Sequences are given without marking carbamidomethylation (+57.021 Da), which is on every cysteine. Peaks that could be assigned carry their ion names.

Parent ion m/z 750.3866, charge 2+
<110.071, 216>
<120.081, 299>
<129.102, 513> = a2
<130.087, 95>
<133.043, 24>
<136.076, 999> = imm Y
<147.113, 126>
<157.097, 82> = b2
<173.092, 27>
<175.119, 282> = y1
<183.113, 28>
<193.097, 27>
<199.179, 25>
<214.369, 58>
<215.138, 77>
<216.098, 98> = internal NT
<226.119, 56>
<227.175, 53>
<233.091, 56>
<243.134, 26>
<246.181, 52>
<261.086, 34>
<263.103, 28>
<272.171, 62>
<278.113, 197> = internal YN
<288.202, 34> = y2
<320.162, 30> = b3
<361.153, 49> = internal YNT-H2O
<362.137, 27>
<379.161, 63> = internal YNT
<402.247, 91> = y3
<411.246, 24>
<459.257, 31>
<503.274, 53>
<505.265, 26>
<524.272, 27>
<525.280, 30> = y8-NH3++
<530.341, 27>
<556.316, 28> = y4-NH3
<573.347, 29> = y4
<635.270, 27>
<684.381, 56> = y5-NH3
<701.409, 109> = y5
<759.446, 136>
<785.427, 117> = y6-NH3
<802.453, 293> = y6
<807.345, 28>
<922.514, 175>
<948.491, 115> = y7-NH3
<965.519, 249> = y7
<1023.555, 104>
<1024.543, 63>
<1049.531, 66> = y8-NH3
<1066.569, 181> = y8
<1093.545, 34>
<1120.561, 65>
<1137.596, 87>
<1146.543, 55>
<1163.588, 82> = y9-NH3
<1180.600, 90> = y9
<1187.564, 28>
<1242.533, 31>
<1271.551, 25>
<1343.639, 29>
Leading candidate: GVYNTYTQK[+43.0058]NLR, fairly confident
PTMs: carbamylation on K9 | Monoisotopic mass: 1498.7528 Da | Matched intensity: 61% | Precursor neutral mass: 1498.759 Da | Order not fixed by the main ion series: G1-V2

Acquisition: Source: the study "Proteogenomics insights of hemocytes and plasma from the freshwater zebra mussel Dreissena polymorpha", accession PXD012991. The sample was taken from Dreissena polymorpha. Digestion enzyme: trypsin. Acquired on Q Exactive.